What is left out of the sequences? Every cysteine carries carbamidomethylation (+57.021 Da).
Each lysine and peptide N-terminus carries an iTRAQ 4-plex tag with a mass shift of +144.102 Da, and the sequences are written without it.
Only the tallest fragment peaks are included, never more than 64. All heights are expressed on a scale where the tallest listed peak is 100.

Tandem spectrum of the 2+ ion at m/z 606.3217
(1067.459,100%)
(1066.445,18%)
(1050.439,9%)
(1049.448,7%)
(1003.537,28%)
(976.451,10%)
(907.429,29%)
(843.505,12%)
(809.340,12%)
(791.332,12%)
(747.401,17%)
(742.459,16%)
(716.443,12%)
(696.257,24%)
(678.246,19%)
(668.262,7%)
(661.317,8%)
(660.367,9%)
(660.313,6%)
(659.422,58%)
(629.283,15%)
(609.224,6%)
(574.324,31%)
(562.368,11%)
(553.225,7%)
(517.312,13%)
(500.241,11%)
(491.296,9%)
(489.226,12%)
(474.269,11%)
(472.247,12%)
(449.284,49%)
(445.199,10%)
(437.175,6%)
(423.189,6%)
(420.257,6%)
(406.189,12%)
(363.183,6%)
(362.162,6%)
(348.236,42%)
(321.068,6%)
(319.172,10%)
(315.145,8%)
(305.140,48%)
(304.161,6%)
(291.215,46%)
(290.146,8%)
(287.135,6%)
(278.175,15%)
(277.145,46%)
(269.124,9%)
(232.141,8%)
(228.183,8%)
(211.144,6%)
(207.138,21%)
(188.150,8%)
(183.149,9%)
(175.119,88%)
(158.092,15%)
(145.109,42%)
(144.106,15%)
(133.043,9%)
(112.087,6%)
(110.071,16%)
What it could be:
1. CTM(ox)PLTGK (99%)
PTMs: oxidation on M3
Matched intensity: 38%
Cleavages seen: 7 of 7
Neutral mass: 1210.629 Da
Residues the ladder does not order: none
Fragment assignments: 133.043 is imm. C(cam) | 145.109 is cleaved tag | 277.145 is a_1+ | 291.215 is y_1+ | 305.140 is b_1+ | 348.236 is y_2+ | 406.189 is b_2+ | 449.284 is y_3+ | 489.226 is b_3-CH4SO+ | 553.225 is b_3+ | 562.368 is y_4+ | 574.324 is precursor-CH4SO++ | 659.422 is y_5+ | 742.459 is y_6-CH4SO+ | 843.505 is y_7-CH4SO+

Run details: The sample was taken from Mus musculus. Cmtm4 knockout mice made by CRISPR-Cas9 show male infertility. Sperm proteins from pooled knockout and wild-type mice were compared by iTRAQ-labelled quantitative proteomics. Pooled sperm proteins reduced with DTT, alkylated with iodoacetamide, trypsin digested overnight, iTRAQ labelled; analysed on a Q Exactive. Experimental condition: material: sperm; itraq mix: Cmtm4 knockout and wild type. Peptides were generated by digestion with trypsin. Data were collected on Q Exactive.